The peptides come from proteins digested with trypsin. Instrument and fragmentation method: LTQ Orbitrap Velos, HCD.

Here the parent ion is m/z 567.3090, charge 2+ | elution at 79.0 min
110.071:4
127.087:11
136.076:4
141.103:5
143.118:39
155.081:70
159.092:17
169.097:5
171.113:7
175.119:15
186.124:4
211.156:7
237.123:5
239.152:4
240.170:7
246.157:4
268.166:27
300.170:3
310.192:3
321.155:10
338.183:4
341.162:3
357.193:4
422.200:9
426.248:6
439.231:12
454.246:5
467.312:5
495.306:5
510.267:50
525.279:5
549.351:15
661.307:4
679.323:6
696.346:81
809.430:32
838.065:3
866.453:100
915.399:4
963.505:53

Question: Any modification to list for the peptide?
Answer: No, none.

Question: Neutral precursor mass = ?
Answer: Evaluating 2 × (m/z − 1.00728) gives 1132.603 Da.

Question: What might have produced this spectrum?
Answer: AVPGLWATYR
Confidence: confident

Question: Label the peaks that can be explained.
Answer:
866.453	y7
696.346	y5
155.081	int. PG
963.505	y8
510.267	y4
143.118	a2
809.430	y6
268.166	b3
159.092	imm(W)
175.119	y1
439.231	y3
127.087	int. PG-CO
321.155	y2-NH3
422.200	y3-NH3
171.113	b2
240.170	a3
679.323	y5-NH3
454.246	int. PGLW
525.279	int. PGLWA
357.193	int. GLW
136.076	imm(Y)
338.183	y2
300.170	int. LW